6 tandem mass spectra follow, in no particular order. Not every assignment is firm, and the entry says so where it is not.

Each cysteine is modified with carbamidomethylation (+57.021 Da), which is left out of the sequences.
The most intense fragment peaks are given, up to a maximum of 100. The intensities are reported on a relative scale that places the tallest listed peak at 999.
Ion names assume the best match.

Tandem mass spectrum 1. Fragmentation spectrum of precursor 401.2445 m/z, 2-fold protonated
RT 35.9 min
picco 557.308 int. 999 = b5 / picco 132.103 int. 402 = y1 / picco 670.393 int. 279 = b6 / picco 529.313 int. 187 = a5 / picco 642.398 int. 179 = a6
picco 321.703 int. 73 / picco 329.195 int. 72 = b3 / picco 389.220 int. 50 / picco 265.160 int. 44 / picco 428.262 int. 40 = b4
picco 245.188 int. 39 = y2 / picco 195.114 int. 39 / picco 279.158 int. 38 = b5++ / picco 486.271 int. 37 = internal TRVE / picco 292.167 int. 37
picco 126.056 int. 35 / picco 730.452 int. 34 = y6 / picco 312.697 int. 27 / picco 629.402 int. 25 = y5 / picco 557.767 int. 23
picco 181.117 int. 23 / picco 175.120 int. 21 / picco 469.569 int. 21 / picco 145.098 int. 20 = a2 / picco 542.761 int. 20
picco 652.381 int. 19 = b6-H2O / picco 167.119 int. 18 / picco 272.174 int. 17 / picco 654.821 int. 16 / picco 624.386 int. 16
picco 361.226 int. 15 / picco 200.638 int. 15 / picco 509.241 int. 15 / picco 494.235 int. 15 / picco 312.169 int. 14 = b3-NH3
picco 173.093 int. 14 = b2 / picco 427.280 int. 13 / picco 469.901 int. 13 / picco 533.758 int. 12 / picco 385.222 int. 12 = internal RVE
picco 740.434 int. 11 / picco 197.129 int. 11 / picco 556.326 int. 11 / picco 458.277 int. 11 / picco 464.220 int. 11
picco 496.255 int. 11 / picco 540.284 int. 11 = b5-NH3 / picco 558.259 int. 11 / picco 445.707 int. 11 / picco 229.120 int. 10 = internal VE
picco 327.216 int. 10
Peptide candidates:
1) ATRVEIL (0.99)
Molecular formula: C35H64N10O11; Calculated monoisotopic mass: 800.4756 Da; Precursor error: -1.4 ppm; Intensity explained: 78%; Observed mass: 800.474 Da; Order not shown by the fragments: none

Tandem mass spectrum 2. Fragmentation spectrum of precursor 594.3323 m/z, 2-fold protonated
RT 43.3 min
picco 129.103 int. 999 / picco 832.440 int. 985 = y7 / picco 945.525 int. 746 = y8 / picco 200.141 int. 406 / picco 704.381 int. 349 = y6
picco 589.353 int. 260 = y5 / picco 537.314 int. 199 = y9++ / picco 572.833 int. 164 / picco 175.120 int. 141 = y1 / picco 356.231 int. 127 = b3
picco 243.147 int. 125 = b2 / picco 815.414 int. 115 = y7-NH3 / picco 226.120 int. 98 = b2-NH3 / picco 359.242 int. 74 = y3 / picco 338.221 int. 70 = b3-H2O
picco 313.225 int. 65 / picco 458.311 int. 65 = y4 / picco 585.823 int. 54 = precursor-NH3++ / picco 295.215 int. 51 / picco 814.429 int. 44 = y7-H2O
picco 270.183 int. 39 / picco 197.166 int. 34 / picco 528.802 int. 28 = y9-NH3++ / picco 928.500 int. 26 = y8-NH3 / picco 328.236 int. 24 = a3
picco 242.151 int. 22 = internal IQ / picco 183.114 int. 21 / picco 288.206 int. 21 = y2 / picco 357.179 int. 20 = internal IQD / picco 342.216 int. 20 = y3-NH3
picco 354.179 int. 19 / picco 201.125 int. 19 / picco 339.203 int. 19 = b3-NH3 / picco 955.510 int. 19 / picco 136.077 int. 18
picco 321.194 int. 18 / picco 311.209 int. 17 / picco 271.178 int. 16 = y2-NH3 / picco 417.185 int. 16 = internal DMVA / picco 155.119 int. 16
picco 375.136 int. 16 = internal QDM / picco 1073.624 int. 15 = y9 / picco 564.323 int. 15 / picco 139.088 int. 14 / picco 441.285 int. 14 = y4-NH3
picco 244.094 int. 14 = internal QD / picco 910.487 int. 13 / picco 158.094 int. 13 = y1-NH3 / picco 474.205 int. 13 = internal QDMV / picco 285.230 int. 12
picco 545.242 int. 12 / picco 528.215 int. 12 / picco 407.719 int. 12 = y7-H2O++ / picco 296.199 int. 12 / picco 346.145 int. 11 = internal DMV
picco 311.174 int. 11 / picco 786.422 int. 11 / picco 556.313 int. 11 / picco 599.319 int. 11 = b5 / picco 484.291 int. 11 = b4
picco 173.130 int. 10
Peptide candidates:
1) [Carbamyl]-AKIQDMVAIR (0.90)
Molecular formula: C50H90N16O15S; Calculated monoisotopic mass: 1186.6492 Da; Precursor error: +0.7 ppm; Intensity explained: 65%; Observed mass: 1186.650 Da; Order not shown by the fragments: none

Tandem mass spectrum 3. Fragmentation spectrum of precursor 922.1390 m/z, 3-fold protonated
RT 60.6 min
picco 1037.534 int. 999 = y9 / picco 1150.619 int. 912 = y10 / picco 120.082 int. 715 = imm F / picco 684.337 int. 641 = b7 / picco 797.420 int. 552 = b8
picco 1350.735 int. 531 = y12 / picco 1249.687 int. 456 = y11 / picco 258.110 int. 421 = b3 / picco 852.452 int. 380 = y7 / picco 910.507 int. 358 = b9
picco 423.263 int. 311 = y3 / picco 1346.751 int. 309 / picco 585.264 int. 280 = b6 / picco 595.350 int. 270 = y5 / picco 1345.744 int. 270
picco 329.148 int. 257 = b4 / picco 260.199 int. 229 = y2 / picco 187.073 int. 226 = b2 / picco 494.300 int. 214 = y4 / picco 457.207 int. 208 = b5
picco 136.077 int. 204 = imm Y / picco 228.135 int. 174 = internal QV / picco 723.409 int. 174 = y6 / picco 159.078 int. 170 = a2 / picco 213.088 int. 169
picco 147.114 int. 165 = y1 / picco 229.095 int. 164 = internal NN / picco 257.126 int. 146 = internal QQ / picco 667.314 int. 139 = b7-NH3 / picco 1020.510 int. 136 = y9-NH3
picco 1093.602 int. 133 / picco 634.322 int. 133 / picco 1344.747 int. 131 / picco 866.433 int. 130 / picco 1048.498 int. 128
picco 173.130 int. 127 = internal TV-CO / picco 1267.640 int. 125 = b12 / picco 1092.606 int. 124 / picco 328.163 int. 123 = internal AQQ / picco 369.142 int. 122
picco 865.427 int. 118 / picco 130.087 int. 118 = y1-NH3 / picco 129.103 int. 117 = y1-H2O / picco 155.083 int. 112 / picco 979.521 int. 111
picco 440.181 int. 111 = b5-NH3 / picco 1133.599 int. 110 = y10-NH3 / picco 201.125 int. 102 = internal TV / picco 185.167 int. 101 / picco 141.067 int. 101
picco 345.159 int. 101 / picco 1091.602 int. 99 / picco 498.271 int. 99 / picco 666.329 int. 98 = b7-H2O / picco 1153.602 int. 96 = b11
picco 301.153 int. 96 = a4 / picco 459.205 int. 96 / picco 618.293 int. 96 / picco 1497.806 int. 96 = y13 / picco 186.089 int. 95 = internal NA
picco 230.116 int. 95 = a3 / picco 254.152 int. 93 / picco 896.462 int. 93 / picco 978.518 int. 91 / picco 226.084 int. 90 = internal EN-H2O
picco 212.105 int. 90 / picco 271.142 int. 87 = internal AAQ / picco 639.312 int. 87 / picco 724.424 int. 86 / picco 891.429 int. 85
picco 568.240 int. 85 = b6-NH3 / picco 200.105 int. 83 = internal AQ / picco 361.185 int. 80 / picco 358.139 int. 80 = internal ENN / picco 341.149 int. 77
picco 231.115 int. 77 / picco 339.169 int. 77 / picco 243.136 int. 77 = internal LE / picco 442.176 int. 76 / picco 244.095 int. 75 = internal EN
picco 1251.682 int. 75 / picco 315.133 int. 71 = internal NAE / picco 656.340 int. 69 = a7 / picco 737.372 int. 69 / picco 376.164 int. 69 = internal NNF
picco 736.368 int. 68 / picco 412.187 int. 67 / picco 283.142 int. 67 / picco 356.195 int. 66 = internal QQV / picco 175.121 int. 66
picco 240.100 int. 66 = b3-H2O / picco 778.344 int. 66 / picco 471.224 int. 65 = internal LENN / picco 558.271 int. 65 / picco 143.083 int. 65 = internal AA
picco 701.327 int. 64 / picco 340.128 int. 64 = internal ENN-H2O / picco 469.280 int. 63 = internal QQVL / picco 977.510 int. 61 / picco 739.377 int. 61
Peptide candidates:
1) N[Deamidated]AAAQQVLLENNFTVINAEQTAYLK (0.90)
Molecular formula: C122H194N32O41; Calculated monoisotopic mass: 2763.4079 Da; Precursor error: -4.6 ppm; Intensity explained: 73%; Observed mass: 2763.395 Da; Order not shown by the fragments: N1-A2, E10-N11, N17-A18

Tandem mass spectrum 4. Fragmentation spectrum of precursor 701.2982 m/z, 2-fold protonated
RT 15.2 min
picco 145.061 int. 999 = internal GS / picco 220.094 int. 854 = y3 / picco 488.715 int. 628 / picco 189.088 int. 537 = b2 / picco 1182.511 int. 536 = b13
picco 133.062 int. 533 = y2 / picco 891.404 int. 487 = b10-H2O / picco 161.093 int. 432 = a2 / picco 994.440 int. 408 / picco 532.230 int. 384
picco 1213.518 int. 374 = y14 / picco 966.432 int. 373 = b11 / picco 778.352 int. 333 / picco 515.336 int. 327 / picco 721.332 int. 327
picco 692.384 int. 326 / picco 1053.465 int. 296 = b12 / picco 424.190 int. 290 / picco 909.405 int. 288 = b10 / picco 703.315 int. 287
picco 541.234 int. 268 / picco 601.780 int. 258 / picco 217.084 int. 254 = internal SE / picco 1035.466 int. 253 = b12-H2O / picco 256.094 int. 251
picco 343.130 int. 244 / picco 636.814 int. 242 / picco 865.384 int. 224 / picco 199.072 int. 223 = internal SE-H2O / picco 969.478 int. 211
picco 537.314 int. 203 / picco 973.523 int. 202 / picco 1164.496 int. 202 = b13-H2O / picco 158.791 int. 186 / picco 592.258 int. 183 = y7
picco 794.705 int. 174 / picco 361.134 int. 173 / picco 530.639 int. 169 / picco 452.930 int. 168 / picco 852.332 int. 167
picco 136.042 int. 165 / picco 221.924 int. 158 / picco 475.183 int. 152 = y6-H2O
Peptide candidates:
1) TSPADHGGSVGSESGG (0.90)
Molecular formula: C54H84N18O26; Calculated monoisotopic mass: 1400.5804 Da; Precursor error: +1.0 ppm; Intensity explained: 51%; Observed mass: 1400.582 Da; Order not shown by the fragments: T1-S2, P3-S9

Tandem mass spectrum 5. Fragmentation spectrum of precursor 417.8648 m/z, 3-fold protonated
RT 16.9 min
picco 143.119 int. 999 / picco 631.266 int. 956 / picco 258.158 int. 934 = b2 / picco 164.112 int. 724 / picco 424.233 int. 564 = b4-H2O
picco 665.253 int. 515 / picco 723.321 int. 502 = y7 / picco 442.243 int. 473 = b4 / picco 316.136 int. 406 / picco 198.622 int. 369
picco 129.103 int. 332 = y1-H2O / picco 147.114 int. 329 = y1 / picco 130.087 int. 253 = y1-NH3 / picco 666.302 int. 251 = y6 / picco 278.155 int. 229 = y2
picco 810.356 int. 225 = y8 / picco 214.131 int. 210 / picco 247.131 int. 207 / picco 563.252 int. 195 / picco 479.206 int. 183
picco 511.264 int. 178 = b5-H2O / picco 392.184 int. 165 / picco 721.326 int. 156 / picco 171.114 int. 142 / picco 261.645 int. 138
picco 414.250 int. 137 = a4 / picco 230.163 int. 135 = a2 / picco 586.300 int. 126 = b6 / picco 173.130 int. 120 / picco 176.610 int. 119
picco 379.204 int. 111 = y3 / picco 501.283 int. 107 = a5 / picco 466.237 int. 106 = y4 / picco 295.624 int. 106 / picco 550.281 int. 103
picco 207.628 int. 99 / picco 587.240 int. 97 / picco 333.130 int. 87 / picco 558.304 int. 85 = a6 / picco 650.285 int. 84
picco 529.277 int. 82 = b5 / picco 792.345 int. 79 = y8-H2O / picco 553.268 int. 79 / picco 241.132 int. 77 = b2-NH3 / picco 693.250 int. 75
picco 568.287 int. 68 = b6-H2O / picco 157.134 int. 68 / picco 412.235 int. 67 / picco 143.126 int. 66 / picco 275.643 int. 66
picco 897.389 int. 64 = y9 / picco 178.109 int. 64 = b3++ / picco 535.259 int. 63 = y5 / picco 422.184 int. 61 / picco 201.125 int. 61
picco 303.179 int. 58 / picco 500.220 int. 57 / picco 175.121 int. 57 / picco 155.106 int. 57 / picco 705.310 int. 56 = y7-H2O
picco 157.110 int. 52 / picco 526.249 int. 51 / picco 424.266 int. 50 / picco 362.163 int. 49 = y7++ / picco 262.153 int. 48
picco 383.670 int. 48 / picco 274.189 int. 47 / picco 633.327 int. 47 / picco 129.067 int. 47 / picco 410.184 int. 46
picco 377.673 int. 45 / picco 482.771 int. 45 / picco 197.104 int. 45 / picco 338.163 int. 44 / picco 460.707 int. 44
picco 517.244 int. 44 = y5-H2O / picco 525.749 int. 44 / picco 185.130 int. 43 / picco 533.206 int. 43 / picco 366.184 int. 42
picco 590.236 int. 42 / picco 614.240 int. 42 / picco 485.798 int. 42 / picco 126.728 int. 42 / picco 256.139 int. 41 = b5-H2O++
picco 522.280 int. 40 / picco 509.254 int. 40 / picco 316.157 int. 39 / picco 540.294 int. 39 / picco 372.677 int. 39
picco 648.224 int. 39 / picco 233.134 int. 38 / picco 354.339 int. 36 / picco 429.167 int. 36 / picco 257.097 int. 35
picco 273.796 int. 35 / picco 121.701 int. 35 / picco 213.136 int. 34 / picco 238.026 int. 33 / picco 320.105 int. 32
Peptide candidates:
1) RTPSSGMS[Dehydrated]STMK (0.80)
2) none of these (0.20)
Observed mass: 1250.573 Da

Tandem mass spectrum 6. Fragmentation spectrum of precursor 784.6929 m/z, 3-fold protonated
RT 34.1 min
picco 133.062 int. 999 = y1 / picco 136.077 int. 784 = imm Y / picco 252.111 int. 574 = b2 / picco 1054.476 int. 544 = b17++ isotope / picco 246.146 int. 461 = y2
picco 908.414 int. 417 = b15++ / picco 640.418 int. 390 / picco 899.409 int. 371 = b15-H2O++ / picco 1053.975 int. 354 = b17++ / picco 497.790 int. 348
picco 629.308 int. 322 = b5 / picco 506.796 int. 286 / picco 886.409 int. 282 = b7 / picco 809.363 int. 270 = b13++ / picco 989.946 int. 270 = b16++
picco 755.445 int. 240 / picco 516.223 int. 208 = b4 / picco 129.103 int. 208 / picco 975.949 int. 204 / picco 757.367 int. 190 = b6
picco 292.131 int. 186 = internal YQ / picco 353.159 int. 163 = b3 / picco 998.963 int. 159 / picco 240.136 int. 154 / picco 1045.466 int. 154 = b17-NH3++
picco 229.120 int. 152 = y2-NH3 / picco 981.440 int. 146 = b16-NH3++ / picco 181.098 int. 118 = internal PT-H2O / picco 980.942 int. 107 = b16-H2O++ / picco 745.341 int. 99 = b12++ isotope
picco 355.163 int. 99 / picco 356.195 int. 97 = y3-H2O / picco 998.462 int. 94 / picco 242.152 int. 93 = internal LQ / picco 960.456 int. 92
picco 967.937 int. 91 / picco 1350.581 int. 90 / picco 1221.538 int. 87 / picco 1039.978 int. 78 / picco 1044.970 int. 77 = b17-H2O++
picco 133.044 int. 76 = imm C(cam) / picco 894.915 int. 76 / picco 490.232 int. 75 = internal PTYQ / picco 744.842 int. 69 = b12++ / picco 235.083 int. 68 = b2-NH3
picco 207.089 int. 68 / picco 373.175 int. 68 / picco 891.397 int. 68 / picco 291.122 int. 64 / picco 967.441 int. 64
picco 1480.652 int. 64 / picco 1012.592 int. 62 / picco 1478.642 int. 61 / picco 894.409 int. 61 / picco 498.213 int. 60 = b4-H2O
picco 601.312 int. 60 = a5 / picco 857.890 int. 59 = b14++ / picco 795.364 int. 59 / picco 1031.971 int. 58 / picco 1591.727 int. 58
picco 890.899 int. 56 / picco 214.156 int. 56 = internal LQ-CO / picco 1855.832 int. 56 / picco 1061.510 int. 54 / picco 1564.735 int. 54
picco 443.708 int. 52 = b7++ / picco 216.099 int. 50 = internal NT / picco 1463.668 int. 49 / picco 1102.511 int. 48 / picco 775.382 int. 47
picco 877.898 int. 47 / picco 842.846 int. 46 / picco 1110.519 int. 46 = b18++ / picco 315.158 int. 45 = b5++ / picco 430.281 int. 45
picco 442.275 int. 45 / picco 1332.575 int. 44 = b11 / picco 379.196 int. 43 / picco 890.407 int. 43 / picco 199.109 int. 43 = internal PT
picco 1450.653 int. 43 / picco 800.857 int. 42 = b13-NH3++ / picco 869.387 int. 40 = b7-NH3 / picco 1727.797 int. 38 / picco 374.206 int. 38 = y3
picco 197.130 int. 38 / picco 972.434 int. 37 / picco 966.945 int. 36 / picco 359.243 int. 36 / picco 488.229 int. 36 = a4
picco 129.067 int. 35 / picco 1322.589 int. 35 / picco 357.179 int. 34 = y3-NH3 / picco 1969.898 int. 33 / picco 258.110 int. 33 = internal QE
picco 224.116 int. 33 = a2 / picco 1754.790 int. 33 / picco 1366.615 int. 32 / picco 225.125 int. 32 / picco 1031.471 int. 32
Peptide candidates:
1) HNTYLQECTGQREPTYQLN (0.99)
Molecular formula: C99H150N30O35S; Calculated monoisotopic mass: 2351.0601 Da; Precursor error: -1.4 ppm; Intensity explained: 65%; Observed mass: 2351.057 Da; Order not shown by the fragments: H1-N2, C8-Q11

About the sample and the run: The proteins had been digested by trypsin. Run on Orbitrap Exploris 480, fragmented with HCD.